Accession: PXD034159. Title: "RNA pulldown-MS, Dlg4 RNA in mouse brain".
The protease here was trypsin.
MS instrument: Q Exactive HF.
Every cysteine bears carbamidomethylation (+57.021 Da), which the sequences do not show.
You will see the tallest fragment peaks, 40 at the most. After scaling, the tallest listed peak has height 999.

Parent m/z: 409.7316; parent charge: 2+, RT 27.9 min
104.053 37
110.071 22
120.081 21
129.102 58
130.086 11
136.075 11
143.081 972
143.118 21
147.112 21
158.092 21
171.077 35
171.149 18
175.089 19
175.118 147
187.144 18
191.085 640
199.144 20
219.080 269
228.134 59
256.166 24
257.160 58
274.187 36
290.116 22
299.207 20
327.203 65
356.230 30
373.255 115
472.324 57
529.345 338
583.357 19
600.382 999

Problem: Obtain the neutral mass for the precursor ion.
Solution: 817.449 Da, calculated as (m/z − 1.00728) × 2.

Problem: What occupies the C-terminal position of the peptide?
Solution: Arginine, symbol R.

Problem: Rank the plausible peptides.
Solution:
#1 M(+15.99)AAALAVR (confident, 98%)

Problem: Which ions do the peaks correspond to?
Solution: 104.053 is immonium M, 143.081 is internal AA, 158.092 is y1-NH3, 175.118 is y1, 191.085 is a2, 219.080 is b2, 256.166 is internal AAL, 257.160 is y2-NH3, 274.187 is y2, 290.116 is b3, 327.203 is internal AAAL, 529.345 is y5, 583.357 is y6-NH3, 600.382 is y6

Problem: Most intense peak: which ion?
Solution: The identity of the m/z 600.382 peak is y6: the last 6 residues (AALAVR), charge 1+.

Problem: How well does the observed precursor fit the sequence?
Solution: Calc. m/z 409.7313, error +0.8 ppm.

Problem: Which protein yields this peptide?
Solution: Proteasome subunit beta type-6 (Psmb6, Q60692), residues 1 to 8.